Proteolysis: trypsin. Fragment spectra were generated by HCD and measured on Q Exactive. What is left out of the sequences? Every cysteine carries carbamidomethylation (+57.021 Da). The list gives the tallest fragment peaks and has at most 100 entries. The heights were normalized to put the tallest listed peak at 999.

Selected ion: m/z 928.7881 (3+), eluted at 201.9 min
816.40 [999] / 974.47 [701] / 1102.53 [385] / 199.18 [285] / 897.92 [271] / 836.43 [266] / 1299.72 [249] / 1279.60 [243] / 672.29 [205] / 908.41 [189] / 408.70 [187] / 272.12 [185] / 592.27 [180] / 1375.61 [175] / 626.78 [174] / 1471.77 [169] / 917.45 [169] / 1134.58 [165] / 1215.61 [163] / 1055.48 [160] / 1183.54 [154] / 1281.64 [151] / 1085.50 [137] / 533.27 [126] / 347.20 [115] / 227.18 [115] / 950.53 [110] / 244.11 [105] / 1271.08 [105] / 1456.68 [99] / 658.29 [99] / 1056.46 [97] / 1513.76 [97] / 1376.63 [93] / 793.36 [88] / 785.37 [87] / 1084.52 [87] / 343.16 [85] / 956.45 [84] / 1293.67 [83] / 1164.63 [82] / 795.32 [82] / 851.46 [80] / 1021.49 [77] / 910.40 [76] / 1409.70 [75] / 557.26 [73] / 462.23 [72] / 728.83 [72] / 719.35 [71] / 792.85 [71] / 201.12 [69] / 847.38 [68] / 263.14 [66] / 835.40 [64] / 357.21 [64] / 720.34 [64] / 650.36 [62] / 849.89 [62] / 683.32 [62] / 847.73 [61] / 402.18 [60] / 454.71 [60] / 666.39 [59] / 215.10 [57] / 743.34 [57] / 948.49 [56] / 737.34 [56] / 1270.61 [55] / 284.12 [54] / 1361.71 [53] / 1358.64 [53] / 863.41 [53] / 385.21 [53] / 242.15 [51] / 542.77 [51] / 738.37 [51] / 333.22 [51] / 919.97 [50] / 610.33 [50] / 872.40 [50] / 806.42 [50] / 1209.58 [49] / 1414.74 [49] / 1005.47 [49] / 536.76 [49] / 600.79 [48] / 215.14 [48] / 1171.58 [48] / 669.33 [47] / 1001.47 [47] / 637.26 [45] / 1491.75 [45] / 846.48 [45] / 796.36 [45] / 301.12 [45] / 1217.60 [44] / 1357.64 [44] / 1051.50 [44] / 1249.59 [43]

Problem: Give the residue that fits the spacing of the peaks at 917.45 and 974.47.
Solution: Subtraction gives 57.02, which matches the residue mass of glycine (G) (57.02).

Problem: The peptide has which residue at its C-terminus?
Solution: R = arginine.

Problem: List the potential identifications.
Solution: LLPADSEHSALFQCLQGTPWADTAR (firm)

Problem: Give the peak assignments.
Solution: 347.20 y3 | 462.23 y4 | 533.27 y5 | 719.35 y6 | 816.40 y7 | 408.70 y7++ | 917.45 y8 | 974.47 y9 | 1102.53 y10 | 1215.61 y11 | 1279.60 y23++ | 227.18 b2 | 863.41 b8 | 1021.49 b10 | 1134.58 b11 | 1281.64 b12 | 1409.70 b13 | 785.37 b14++ | 956.45 y9-H2O | 1084.52 y10-H2O | 1085.50 y10-NH3 | 542.77 y10-H2O++ | 1357.64 y12-H2O | 743.34 y13-H2O++ | 1271.08 y23-NH3++ | 199.18 a2 | 242.15 LQ internal | 402.18 QCL internal | 637.26 PADSEH internal | 1358.64 y12-H2O isotope

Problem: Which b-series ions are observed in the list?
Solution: b2, b8, b10, b11, b12, b13 and b14.